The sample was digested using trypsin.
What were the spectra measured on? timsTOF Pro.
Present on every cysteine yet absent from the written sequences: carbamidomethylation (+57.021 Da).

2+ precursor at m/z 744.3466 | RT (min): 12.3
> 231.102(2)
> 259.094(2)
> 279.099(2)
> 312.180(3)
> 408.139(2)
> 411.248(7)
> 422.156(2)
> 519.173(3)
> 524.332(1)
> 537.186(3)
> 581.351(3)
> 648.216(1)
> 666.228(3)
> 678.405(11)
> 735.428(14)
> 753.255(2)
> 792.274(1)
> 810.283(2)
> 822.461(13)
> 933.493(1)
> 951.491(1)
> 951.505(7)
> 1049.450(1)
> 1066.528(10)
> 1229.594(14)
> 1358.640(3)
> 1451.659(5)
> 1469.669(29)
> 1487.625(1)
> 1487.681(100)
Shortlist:
1. EEYDESGPGIVHR (0.99)
PTMs: none | Elemental formula: C63H94N18O24 | Monoisotopic mass: 1486.6688 Da | Precursor mass error: +6.6 ppm | Explained intensity: 84% | Measured neutral mass: 1486.679 Da | Order taken from the database: H12-R13
Assigned peaks:
- b2+, 259.094
- YD internal, 279.099
- y2+, 312.180
- EYD internal, 408.139
- y3+, 411.248
- b3+, 422.156
- b4-H2O+, 519.173
- y4+, 524.332
- b4+, 537.186
- y5+, 581.351
- b5-H2O+, 648.216
- b5+, 666.228
- y6+, 678.405
- y7+, 735.428
- b6+, 753.255
- b7-H2O+, 792.274
- b7+, 810.283
- y8+, 822.461
- y9-H2O+, 933.493
- y9+, 951.505
- y10+, 1066.528
- y11+, 1229.594
- y12+, 1358.640
- parent+, 1487.681